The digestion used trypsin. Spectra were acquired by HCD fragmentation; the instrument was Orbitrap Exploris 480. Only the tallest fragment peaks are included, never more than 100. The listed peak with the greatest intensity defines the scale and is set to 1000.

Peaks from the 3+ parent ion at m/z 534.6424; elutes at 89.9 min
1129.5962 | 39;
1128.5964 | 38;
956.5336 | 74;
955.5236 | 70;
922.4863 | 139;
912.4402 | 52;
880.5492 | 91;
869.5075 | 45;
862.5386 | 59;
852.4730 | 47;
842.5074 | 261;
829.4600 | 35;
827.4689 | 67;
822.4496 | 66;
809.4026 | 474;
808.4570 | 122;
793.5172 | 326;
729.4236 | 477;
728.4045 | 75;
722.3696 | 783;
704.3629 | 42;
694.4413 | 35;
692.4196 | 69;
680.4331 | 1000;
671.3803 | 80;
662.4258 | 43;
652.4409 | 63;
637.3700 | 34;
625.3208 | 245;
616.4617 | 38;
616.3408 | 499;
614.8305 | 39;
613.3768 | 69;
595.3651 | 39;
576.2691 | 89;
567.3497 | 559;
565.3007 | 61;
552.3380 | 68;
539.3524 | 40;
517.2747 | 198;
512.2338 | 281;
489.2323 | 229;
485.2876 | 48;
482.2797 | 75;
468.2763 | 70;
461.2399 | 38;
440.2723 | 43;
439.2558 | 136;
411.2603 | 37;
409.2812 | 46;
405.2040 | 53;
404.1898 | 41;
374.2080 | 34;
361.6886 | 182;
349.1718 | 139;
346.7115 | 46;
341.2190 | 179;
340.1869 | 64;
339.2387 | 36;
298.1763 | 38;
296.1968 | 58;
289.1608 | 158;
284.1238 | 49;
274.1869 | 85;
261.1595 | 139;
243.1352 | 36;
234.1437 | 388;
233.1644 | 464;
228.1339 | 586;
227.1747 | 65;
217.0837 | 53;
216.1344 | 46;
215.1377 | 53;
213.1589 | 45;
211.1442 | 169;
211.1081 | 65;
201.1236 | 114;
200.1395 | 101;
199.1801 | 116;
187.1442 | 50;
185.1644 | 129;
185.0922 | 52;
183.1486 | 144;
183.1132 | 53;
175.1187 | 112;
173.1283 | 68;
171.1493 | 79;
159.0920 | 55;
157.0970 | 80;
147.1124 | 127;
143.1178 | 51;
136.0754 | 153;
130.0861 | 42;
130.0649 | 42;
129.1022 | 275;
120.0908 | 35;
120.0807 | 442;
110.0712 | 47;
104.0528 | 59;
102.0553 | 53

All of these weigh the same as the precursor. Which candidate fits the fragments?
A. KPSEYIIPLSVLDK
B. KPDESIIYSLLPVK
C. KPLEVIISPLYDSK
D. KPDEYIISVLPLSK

Best fit: C
In terms of matched b and y ions, the counts are 3 for A, 2 for B, 17 for C and 3 for D.

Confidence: 0.99
Peaks accounted for: immonium E (102.06), y1-H2O+ (129.10), y1-NH3+ (130.09), immonium Y (136.08), y1+ (147.11), y2-H2O+ (216.13), y2+ (234.14), ISP internal (298.18), b3+ (339.24), PLE internal (340.19), y3+ (349.17), y6++ (361.69), PLY internal (374.21), y7++ (405.20), IISP internal (411.26), PLEV internal (439.26), SPLY internal (461.24), b4+ (468.28), PLYD internal (489.23), y4+ (512.23), a5+ (539.35), PLEVI internal (552.34), b5+ (567.35), PLYDS internal (576.27), y5+ (625.32), a6+ (652.44), b6-H2O+ (662.43), b6+ (680.43), y6-H2O+ (704.36), y6+ (722.37), b13++ (728.40), b7+ (793.52), y7+ (809.40), b8-H2O+ (862.54), b8+ (880.55), y8+ (922.49)